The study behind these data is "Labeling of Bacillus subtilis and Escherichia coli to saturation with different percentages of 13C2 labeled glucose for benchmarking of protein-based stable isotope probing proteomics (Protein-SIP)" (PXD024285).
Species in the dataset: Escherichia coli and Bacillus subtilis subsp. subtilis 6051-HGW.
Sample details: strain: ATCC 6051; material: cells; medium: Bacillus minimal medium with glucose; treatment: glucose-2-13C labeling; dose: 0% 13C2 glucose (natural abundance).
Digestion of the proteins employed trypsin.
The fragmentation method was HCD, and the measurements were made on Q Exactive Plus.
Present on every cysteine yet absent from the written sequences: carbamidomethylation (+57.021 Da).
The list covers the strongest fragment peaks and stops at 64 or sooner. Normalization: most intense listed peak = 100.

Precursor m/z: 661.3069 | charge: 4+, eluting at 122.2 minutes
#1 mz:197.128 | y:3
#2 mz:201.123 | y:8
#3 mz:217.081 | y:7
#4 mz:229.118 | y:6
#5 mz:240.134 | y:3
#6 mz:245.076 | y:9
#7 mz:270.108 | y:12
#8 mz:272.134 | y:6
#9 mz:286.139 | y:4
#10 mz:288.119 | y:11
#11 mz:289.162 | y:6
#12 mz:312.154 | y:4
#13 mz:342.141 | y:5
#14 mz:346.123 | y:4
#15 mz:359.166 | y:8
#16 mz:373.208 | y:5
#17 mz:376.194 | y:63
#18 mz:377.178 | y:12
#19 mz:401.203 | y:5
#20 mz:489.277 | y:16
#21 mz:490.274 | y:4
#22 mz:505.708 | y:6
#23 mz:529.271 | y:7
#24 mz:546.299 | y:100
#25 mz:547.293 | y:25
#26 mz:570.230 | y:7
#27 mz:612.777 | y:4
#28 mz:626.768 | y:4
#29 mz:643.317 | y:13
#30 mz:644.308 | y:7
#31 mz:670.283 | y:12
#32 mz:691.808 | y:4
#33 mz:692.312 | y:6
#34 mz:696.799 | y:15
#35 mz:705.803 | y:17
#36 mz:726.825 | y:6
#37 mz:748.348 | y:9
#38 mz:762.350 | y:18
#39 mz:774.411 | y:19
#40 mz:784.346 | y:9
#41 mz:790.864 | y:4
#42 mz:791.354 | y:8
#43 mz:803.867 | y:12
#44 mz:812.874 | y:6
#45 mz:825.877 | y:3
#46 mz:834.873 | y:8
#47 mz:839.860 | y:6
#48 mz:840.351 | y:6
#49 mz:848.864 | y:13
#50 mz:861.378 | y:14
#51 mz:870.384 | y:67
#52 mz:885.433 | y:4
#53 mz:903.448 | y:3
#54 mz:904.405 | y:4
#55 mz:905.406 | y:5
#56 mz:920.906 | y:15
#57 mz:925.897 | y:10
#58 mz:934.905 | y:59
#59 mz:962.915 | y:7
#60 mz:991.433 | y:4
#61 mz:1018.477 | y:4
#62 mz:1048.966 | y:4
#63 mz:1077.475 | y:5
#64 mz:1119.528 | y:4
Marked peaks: 289.162 y2 +NR, 376.194 y3 +S, 489.277 y4 +I, 546.299 y5 +G, 774.411 y7 +ID, 903.448 y8 +E, 1018.477 y9 +D, 1119.528 y10 +T, 288.119 b3 +ATD, 401.203 b4 +L, 272.134 y2-NH3, 359.166 y3-NH3, 643.317 y6-H2O, 1048.966 y19-NH3++, 270.108 b3-H2O, 373.208 a4, 286.139 internal IDG, 346.123 internal TDE
Leading candidate: ATDLQSIQDEISALTDEIDGISNR, carrying a calcium ion in place of two protons (+37.947 Da) at an undetermined site
Probability correct: 40%
Other possibilities: something else [60%]
Neutral mass: 2641.198 Da